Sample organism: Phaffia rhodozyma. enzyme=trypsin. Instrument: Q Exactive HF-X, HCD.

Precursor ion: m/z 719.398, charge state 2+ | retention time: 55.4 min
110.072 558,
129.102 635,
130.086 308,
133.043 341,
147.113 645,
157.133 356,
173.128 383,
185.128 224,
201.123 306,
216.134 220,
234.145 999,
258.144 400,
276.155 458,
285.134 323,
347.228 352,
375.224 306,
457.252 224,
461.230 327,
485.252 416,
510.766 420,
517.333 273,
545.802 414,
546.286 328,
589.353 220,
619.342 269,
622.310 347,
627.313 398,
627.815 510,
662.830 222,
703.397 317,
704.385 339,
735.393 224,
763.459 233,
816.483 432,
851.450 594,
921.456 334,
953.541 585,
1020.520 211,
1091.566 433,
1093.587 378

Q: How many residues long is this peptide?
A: Number of residues: 13.

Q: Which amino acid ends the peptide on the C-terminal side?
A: Lysine, written K.

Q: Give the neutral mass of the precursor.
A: 1436.781 Da, obtained as 2 × (m/z − 1.00728).

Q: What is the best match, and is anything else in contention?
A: TVFHHIADVALSK
How sure: 99%
Other candidates: -

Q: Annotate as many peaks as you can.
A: 147.113 (y1), 234.145 (y2), 347.228 (y3), 517.333 (y5), 703.397 (y7), 816.483 (y8), 953.541 (y9), 545.802 (y10++), 619.342 (y11++), 201.123 (b2), 485.252 (b4), 622.310 (b5), 735.393 (b6), 921.456 (b8), 461.230 (b8++), 1020.520 (b9), 510.766 (b9++), 1091.566 (b10), 546.286 (b10++), 129.102 (y1-H2O), 130.086 (y1-NH3), 216.134 (y2-H2O), 173.128 (a2), 157.133 (internal IA-CO), 185.128 (internal IA), 285.134 (internal FH), 110.072 (immonium H)